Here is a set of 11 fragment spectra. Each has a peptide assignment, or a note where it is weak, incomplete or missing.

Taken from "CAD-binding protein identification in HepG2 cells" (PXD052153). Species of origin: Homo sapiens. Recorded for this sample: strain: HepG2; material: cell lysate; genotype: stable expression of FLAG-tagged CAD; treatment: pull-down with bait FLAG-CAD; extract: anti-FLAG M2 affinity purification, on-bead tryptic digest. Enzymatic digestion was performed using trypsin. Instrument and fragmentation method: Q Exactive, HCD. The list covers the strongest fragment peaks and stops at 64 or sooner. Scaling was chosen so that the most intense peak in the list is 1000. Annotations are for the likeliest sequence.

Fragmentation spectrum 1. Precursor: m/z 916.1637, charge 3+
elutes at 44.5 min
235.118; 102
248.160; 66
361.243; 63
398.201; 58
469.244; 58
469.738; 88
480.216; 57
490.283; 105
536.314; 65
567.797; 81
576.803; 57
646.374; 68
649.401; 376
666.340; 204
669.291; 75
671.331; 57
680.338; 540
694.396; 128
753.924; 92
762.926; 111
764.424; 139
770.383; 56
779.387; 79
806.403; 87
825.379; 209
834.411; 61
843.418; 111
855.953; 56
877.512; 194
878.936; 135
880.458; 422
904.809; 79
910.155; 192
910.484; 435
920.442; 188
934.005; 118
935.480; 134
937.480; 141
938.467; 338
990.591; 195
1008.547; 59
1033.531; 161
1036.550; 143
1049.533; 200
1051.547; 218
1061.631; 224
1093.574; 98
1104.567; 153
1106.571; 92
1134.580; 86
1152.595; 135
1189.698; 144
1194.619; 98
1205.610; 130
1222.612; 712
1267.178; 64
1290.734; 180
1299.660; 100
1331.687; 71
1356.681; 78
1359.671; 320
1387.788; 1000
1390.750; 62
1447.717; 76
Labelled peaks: y4 536.314 | y5 +I 649.401 | y6 +D 764.424 | y7 +L 877.512 | y8 +L 990.591 | y9 +A 1061.631 | y10 +Q 1189.698 | y11 +T 1290.734 | y12 +P 1387.788 | y12^2 694.396 | y13^2 +H 762.926 | y15^2 +GE 855.953 | y17^2 +GV 934.005 | b8 880.458 | b9 +G 937.480 | b9^2 469.244 | b10 +V 1036.550 | b11 +G 1093.574 | b12 +E 1222.612 | b13 +H 1359.671 | b13^2 680.338 | b15^2 +PT 779.387 | b16^2 +Q 843.418 | b17^2 +A 878.936 | b18^2 +L 935.480 | b20^2 +LD 1049.533 | y13-H2O^2 753.924 | b13-H2O^2 671.331 | b15-H2O^2 770.383 | b16-H2O^2 834.411 | a10 1008.547 | a12 1194.619 | parent-H2O^3 910.155 | parent-NH3^3 910.484 | internal-HP 235.118 | internal-PTQA 398.201
Assignment: RPVINAGD[Carbamidomethyl]GVGEHPTQALLDIFTIR
Posterior probability: 0.25
Alternatives: [Carbamidomethyl]-RPVINAGDGVGEHPTQALLDIFTIR [0.20]; other [0.55]

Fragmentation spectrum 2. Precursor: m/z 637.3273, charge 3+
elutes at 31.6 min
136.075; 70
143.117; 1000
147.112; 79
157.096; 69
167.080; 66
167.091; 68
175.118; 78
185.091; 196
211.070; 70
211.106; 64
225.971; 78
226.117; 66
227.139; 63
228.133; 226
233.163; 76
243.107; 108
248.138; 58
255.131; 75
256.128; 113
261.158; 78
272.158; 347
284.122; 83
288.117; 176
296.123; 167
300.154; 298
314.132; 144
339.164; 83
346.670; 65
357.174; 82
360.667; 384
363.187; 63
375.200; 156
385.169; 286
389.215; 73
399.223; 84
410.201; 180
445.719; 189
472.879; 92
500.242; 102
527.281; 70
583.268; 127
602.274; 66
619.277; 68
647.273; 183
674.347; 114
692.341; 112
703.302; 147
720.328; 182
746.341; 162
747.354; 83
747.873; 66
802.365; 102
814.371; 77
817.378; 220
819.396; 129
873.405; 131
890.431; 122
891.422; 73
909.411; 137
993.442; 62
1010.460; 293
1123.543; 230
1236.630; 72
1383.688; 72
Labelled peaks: y1 +K 147.112 | y3 +SE 363.187 | y4 +H 500.242 | y8 909.411 | y9 +T 1010.460 | y10 +I 1123.543 | y11 +I 1236.630 | y12 +F 1383.688 | b2 +[Carbamidomethyl]-LE 300.154 | b3 +V 399.223 | b4 +Q 527.281 | b5 +F 674.347 | y9-NH3 993.442 | y13-NH3^2 747.873 | a1 143.117 | a2 272.158 | internal-EVQ-H2O 339.164 | internal-EVQ 357.174 | internal-VQF 375.200 | internal-QFI 389.215
Assignment: [Carbamidomethyl]-LEVQFIITGTNHHSEK
Posterior probability: 0.60
Alternatives: LE[Carbamidomethyl]VQFIITGTNHHSEK [0.15]; other [0.25]

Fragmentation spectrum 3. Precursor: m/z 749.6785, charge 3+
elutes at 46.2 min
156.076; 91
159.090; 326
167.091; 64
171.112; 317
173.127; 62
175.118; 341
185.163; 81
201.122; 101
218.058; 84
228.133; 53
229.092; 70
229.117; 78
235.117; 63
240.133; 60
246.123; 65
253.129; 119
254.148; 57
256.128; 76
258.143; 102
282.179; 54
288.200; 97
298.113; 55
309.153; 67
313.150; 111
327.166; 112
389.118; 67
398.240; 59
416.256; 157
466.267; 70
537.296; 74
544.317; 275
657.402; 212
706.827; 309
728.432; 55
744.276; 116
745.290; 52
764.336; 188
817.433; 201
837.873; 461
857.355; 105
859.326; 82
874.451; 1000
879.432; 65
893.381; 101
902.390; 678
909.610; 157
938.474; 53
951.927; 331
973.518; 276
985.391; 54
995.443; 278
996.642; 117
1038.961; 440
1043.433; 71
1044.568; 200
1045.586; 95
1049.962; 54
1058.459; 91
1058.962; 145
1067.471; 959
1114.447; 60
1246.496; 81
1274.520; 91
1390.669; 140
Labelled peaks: y1 +R 175.118 | y2 +L 288.200 | y3 +Q 416.256 | y4 +Q 544.317 | y5 +I 657.402 | y6 +C[Carbamidomethyl] 817.433 | y7 +G 874.451 | y8 +V 973.518 | y9 +A 1044.568 | y11 +WC[Carbamidomethyl] 1390.669 | y12^2 +D[Cation:Na] 764.336 | y13^2 +F 837.873 | y14^2 +E 902.390 | y15^2 +V 951.927 | y16^2 +S 995.443 | y17^2 +S 1038.961 | y18^2 +G 1067.471 | b2 +IG 171.112 | b3 +S 258.143 | b8 857.355 | b9 +W 1043.433 | b11 +C[Carbamidomethyl]A 1274.520 | y14-H2O^2 893.381 | y18-H2O^2 1058.459 | y18-NH3^2 1058.962 | b3-H2O 240.133 | b4-H2O 327.166 | internal-VE-CO 201.122 | internal-GC[Carbamidomethyl] 218.058 | internal-AVG 228.133 | internal-VE 229.117 | imm(W) 159.090
Assignment: IGSSVEFDWC[Carbamidomethyl]AVGC[Carbamidomethyl]IQQLR + a sodium ion in place of a proton (+21.982 Da) (site open)
Posterior probability: 0.90
Alternatives: none close
Organism: Homo sapiens

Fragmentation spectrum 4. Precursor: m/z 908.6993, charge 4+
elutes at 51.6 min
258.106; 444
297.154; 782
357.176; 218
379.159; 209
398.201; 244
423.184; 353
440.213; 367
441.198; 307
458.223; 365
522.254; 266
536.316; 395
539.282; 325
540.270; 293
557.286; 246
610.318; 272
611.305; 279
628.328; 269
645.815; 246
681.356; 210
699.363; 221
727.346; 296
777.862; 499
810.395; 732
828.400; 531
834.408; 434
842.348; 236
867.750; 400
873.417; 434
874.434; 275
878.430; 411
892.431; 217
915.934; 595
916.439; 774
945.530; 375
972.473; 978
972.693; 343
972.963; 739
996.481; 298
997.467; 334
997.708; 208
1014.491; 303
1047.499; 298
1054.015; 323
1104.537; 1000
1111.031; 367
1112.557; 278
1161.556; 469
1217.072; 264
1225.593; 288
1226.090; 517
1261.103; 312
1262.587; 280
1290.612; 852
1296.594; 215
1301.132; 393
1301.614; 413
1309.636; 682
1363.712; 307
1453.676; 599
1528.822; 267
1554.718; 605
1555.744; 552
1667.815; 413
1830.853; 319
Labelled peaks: y4 536.316 | y8 1047.499 | y9 +G 1104.537 | y10 +W 1290.612 | y10^2 645.815 | y11 +Y 1453.676 | y11^2 727.346 | y12 +T 1554.718 | y12^2 777.862 | y13 +L 1667.815 | y13^2 834.408 | y14 +Y 1830.853 | y14^2 915.934 | y15^2 +L 972.473 | y16^2 +Y 1054.015 | y17^2 +N 1111.031 | y18^2 +T 1161.556 | y19^2 +Q 1225.593 | y20^2 +A 1261.103 | y21^2 +P 1309.636 | y21^3 873.417 | b3 +QID 357.176 | b4 +T 458.223 | b5 +V 557.286 | b6 +A 628.328 | b7 +A 699.363 | b8 +E 828.400 | b9 +W 1014.491 | y19-NH3^2 1217.072 | y21-NH3^2 1301.132 | b4-H2O 440.213 | b4-NH3 441.198 | b5-H2O 539.282 | b5-NH3 540.270 | b6-H2O 610.318 | b6-NH3 611.305 | b7-H2O 681.356 | b8-H2O 810.395 | b9-H2O 996.481 | b9-NH3 997.467 | internal-PAQ 297.154 | internal-TNY 379.159 | internal-PAQT 398.201 | y14^2 M+1 916.439 | y19^2 M+1 1226.090
Assignment: QIDTVAAEWPAQTNYLYLTYWGTTH[Carbamidomethyl]DLTFR
Posterior probability: 0.60
Alternatives: QIDTVAAEWPAQTNYLYLTYWGTTHD[Carbamidomethyl]LTFR [0.15]; other [0.25]

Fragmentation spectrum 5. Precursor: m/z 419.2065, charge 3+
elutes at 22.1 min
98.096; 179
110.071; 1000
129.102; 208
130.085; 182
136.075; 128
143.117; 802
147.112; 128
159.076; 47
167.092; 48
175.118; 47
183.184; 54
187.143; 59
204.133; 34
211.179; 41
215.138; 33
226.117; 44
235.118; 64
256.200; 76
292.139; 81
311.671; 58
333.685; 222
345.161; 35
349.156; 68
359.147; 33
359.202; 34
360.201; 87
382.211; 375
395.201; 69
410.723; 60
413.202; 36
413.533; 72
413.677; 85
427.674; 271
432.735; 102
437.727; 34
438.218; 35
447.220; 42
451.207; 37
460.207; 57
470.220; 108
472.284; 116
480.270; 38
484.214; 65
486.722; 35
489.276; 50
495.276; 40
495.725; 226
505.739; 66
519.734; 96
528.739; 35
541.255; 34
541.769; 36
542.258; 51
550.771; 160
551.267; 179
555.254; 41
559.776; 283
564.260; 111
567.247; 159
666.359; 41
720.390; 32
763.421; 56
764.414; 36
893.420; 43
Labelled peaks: y1 +K 147.112 | y9^2 447.220 | y11^2 +PQ 559.776 | b2 +HP 235.118 | b8^2 427.674 | b9^2 +L 484.214 | b10^2 +A 519.734 | b11^2 +A 555.254 | y1-H2O 129.102 | y1-NH3 130.085 | y9-H2O^2 438.218 | y11-H2O^2 550.771 | y11-NH3^2 551.267 | b3-H2O 345.161 | parent-H2O^3 413.202 | parent-NH3^3 413.533 | internal-PGA 226.117 | imm(H) 110.071
Assignment: HPQPGAVELAAK and a calcium ion in place of two protons (+37.947 Da), position not fixed by the fragments
Posterior probability: 0.90
Alternatives: none close
Organism: Homo sapiens

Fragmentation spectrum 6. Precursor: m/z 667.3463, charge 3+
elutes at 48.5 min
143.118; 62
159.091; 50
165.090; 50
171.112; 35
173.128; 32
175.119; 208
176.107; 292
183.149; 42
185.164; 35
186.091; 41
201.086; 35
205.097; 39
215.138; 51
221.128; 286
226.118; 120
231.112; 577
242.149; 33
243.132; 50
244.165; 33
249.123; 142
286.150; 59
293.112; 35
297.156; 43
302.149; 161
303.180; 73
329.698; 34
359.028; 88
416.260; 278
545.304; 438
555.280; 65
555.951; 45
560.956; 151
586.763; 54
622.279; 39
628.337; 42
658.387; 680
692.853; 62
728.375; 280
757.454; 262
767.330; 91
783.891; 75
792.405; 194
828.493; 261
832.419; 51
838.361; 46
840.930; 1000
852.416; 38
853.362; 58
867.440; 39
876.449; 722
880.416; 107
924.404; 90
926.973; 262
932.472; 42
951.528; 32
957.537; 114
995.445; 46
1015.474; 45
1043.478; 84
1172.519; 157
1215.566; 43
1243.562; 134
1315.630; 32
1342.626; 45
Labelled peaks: y1 +R 175.119 | y2 +Q 303.180 | y3 +I 416.260 | y4 +E 545.304 | y5 +L 658.387 | y5^2 329.698 | y6 +V 757.454 | y7 +A 828.493 | y8 +E 957.537 | y11^2 +E[Cation:Na]LY 692.853 | y12^2 +A 728.375 | y13^2 +Q 792.405 | y14^2 +P 840.930 | y14^3 560.956 | y15^2 +A 876.449 | y16^2 +T 926.973 | b2 +FT 249.123 | b7 767.330 | b8 +L 880.416 | b9 +Y 1043.478 | b10 +E 1172.519 | b11 +A 1243.562 | b12 +V 1342.626 | y2-NH3 286.150 | y13-NH3^2 783.891 | y14-NH3^2 832.419 | y15-H2O^2 867.440 | b2-H2O 231.112 | b3-H2O 302.149 | a2 221.128 | a8 852.416 | a11 1215.566 | internal-AV-CO 143.118 | internal-AV 171.112 | internal-EA 201.086 | internal-LE-CO 215.138 | internal-PQ 226.118 | internal-IQ 242.149 | internal-LE 243.132 | internal-YE 293.112 | internal-APQ 297.156
Assignment: FTAPQAELYEAVLEIQR and a sodium ion in place of a proton (+21.982 Da), position not fixed by the fragments
Posterior probability: 0.90
Alternatives: none close
Organism: Homo sapiens

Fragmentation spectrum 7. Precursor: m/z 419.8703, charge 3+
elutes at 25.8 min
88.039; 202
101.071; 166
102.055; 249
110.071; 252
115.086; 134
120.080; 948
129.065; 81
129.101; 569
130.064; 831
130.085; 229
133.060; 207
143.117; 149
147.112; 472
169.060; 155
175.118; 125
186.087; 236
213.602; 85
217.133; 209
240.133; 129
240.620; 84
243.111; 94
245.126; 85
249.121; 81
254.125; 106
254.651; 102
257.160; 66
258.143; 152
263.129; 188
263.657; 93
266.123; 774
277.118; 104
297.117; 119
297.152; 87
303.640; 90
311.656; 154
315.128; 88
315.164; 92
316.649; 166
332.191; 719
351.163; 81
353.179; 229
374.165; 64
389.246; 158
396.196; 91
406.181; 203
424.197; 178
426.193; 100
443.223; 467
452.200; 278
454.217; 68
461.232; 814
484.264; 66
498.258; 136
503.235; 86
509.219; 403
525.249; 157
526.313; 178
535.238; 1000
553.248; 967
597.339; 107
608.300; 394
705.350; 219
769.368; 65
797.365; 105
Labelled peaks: y1 +K 147.112 | y3 +GQ 332.191 | y4 +E 461.232 | y5 +F 608.300 | y6 +P 705.350 | y6^2 353.179 | b1 +[Carbamidomethyl]-A 129.065 | b2 +H 266.123 | b3 +W 452.200 | b4 +T 553.248 | b6 +PF 797.365 | y1-H2O 129.101 | y1-NH3 130.085 | y2-H2O 257.160 | y2-NH3 258.143 | y3-NH3 315.164 | y4-H2O 443.223 | b4-H2O 535.238 | b5-H2O^2 316.649 | a1 101.071 | a4 525.249 | a6 769.368 | internal-GQ 186.087 | internal-PF-CO 217.133 | internal-PF 245.126 | internal-FE-CO 249.121 | internal-FE 277.118 | internal-EGQ-H2O 297.117 | internal-EGQ 315.128 | imm(E) 102.055 | imm(H) 110.071 | imm(F) 120.080
Assignment: [Carbamidomethyl]-AHWTPFEGQK
Posterior probability: 0.60
Alternatives: AH[Carbamidomethyl]WTPFEGQK [0.25]
Organism: Homo sapiens

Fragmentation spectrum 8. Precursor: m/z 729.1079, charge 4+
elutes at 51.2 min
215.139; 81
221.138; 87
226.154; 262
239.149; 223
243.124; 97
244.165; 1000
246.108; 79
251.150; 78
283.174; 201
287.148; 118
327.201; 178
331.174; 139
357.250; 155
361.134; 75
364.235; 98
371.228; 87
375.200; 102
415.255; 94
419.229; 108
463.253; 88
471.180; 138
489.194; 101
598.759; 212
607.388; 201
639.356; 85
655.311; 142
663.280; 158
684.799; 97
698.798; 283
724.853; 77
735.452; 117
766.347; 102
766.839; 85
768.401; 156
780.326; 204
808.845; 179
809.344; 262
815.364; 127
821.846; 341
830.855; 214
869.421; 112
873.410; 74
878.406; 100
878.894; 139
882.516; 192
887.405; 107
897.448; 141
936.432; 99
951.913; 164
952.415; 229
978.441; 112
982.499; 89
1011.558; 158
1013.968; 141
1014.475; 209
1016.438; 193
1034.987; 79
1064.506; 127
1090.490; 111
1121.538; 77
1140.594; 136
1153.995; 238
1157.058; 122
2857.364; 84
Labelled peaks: y2 +PK 244.165 | y3 +L 357.250 | y5 +HL 607.388 | y6 +Q 735.452 | y7 +F 882.516 | y8 +E 1011.558 | y9 +E 1140.594 | y14^2 878.406 | y17^2 +GVD 1013.968 | y18^2 +T 1064.506 | b3 +SGT 246.108 | b4 +D 361.134 | b6 +GA 489.194 | y2-H2O 226.154 | b6-H2O 471.180 | b8-H2O 655.311 | b9-H2O 768.401 | b10-H2O 869.421 | parent-NH3^4 724.853 | internal-HLL 364.235 | internal-LTGV 371.228 | y17^2 M+1 1014.475
Assignment: SGTDGAIALTGVDEAYTLEEFQHLLPK + a potassium ion in place of a proton (+37.956 Da) (site open)
Posterior probability: 0.90
Alternatives: none close
Organism: Homo sapiens

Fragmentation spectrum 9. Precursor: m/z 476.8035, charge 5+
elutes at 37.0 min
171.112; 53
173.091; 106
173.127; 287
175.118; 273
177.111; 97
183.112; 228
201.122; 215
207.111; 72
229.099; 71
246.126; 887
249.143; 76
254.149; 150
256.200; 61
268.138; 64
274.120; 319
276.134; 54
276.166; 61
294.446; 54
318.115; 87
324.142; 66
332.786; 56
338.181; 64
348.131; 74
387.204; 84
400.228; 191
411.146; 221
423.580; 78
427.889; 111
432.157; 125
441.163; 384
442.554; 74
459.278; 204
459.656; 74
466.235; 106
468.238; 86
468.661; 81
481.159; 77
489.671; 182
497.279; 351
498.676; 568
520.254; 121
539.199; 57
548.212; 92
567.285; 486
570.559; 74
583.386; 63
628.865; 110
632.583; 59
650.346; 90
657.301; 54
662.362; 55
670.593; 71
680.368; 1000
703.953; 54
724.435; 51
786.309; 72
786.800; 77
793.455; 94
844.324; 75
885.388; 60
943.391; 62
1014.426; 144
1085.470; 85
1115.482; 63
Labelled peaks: y1 +R 175.118 | y3 +PQ 400.228 | y4 +P 497.279 | y4^2 249.143 | y7^2 +GE[Cation:Ca]C[Carbamidomethyl] 441.163 | y8^2 +D 498.676 | y9^2 +V 548.212 | y13^2 786.309 | y16^3 +DWH 670.593 | b2 +VT 201.122 | y7-H2O^2 432.157 | y8-H2O^2 489.671 | b2-H2O 183.112 | b3-H2O 254.149 | b5-H2O 468.238 | a2 173.127
Assignment: VTAVDWHFEEAVDGEC[Carbamidomethyl]PPQR, carrying a calcium ion in place of two protons (+37.947 Da) at an undetermined site
Posterior probability: 0.40
Alternatives: other [0.60]

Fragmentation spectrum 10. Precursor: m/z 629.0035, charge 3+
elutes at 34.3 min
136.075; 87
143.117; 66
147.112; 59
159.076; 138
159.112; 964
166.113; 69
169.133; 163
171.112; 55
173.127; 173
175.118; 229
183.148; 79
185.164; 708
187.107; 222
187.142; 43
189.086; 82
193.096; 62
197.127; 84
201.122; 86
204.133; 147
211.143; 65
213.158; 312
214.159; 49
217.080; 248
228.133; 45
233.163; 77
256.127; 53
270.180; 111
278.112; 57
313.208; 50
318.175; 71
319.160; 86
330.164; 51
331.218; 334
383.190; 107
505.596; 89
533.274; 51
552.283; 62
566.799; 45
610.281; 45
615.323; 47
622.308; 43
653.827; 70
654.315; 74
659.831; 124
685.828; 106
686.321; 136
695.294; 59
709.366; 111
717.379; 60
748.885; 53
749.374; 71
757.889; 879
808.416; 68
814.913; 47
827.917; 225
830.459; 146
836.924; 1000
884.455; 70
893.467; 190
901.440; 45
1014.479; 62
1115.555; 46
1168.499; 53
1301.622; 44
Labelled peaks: y1 +R 175.118 | y2 +R 331.218 | y2^2 166.113 | y9^2 566.799 | y10^2 +E[Carbamidomethyl] 659.831 | y11^2 +V 709.366 | y12^2 +P 757.889 | y13^2 +T 808.416 | y14^2 +G 836.924 | y15^2 +L 893.467 | b2 +VL 213.158 | b3 +G 270.180 | y2-H2O 313.208 | y7-NH3 901.440 | y9-NH3 1115.555 | y10-NH3 1301.622 | y12-H2O^2 748.885 | y12-NH3^2 749.374 | y14-H2O^2 827.917 | y15-H2O^2 884.455 | a2 185.164 | internal-LG-CO 143.117 | internal-GT 159.076 | internal-PV-CO 169.133 | internal-LG 171.112 | internal-PV 197.127 | internal-GTP 256.127 | internal-PVE[Carbamidomethyl] 383.190
Assignment: VLGTPVE[Carbamidomethyl]TIELTEDRR
Posterior probability: 0.85
Alternatives: other [0.15]
Mods: carbamidomethylation on E7 | Share of listed intensity explained: 58% | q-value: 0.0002 | Organism: Homo sapiens

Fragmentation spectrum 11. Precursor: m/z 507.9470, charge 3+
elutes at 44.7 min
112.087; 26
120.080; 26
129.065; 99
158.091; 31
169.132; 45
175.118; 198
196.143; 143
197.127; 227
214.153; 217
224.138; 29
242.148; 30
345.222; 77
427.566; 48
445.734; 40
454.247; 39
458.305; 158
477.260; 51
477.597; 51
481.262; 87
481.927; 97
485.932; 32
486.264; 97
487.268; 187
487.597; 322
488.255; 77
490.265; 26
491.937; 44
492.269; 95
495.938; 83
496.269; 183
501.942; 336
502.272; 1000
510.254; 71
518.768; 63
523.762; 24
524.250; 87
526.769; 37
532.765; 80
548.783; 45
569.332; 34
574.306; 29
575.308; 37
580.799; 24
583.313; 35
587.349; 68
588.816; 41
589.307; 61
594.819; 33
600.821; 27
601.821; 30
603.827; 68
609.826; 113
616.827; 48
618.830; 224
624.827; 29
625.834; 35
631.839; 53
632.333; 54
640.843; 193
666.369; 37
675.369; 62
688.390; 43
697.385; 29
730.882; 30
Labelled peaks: none made
Assignment: unidentified